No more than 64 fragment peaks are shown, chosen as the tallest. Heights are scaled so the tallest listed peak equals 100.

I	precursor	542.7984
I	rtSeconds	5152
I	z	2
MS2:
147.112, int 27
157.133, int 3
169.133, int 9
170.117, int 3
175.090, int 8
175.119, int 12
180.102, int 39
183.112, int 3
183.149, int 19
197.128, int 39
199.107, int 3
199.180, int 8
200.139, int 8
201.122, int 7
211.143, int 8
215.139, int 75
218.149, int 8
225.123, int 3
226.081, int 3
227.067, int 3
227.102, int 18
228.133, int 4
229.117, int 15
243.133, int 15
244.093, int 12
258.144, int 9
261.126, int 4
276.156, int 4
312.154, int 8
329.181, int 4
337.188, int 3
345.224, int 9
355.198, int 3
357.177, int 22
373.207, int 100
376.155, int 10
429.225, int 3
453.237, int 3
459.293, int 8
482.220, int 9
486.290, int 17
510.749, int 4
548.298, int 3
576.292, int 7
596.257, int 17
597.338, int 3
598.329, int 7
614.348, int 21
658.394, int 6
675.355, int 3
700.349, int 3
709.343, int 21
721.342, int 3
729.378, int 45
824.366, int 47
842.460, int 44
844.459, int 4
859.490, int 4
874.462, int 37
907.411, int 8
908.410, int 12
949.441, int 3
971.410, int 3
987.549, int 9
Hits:
- EILDQLPEK, very strong
PTMs: none
Chemical formula: C48H81N11O17
Monoisotopic mass: 1083.5812 Da
Mass error: +1.0 ppm
Residues the ladder does not order: E1-I2
Marked peaks: y1 147.112, LP-CO internal 183.149, PE-CO internal 199.107, LD-CO internal 201.122, LP internal 211.143, a2 215.139, b2-H2O 225.123, PE internal 227.102, LD internal 229.117, b2 243.133, DQ internal 244.093, y2-H2O 258.144, y2 276.156, y3-H2O 355.198, LDQ internal 357.177, y3 373.207, b4-H2O 453.237, y4 486.290, y5 614.348, y6 729.378, y7 842.460
Probably co-isolated: LM(ox)DLNC(cam)FR, 2+, precursor 542.75. Ions: y1 175.119, b2 261.126, b3 376.155, y3 482.220, y4 596.257, y5 709.343, y6 824.366, y7 971.410

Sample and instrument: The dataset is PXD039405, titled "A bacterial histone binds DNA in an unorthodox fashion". Experimental condition: organism: Bdellovibrio bacteriovorus; material: cells; extract: whole cell extract; method: Q Exactive, HCD, 120 min gradient. The digesting enzyme was trypsin. Frag. method: HCD.